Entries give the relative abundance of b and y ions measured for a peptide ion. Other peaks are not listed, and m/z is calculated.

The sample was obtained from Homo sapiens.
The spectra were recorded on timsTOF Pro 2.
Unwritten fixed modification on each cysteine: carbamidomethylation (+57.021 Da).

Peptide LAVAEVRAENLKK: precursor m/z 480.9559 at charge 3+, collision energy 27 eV
275.208	29	y2
543.817	19	y9 2+
579.336	100	y10 2+
628.870	7	y11 2+
664.388	27	y12 2+
702.414	26	y6
1053.569	14	b10
1086.627	7	y9

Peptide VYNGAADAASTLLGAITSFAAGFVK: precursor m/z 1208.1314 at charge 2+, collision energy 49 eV
450.271	72	y4
521.308	17	y5
592.345	62	y6
927.493	100	y9
1040.578	16	y10
1168.636	17	y12
1281.720	53	y13
1394.804	77	y14

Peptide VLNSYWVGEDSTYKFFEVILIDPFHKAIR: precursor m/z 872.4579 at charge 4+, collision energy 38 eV
327.203	54	b3
414.235	41	b4
434.761	100	y7 2+
487.335	40	y4
548.817	38	y9 2+
577.298	30	b5
605.359	34	y10 2+
624.394	42	y5
661.901	38	y11 2+
763.377	60	b6
868.515	31	y7
895.425	42	b15 2+
919.467	46	b8
923.025	42	y15 2+
983.542	20	y8
1033.481	9	b17 2+
1096.626	10	y9
1162.644	9	y19 2+
1209.710	9	y10
1220.157	33	y20 2+
1313.189	21	y22 2+
1322.794	45	y11
1362.723	47	y23 2+
1421.863	21	y12
1514.680	9	b13

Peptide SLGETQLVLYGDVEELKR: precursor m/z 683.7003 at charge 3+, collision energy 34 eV
303.214	44	y2
387.187	38	b4
416.298	21	y3
473.254	82	y8 2+
488.235	27	b5
554.785	44	y9 2+
611.327	96	y10 2+
660.862	79	y11 2+
674.383	23	y5
717.404	29	y12 2+
729.378	11	b7
773.452	12	y6
828.446	34	b8
831.957	44	y14 2+
888.479	13	y7
896.478	46	y15 2+
924.989	65	y16 2+
945.500	100	y8
1108.563	64	y9
1221.647	72	y10
1320.716	28	y11
1433.800	25	y12

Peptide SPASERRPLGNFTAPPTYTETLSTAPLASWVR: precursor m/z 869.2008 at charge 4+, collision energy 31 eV
414.740	71	y7 2+
450.259	24	y8 2+
460.267	16	y3
497.775	34	b9 2+
526.286	67	b10 2+
544.298	69	y10 2+
547.299	41	y4
600.840	59	y11 2+
618.336	59	y5
707.365	30	b13 2+
742.884	33	b14 2+
784.406	17	b7
791.410	81	b15 2+
828.473	100	y7
899.510	70	y8
971.992	67	b18 2+
1000.557	67	y9
1022.516	47	b19 2+
1051.564	63	b10
1087.037	14	b20 2+
1087.589	57	y10
1137.561	41	b21 2+
1194.103	14	b22 2+
1200.674	14	y11
1301.721	41	y12
1323.661	34	b25 2+
1430.764	66	y13

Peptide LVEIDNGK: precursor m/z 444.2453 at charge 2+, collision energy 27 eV
318.177	100	y3
433.204	52	y4
546.288	51	y5
675.331	92	y6
774.399	25	y7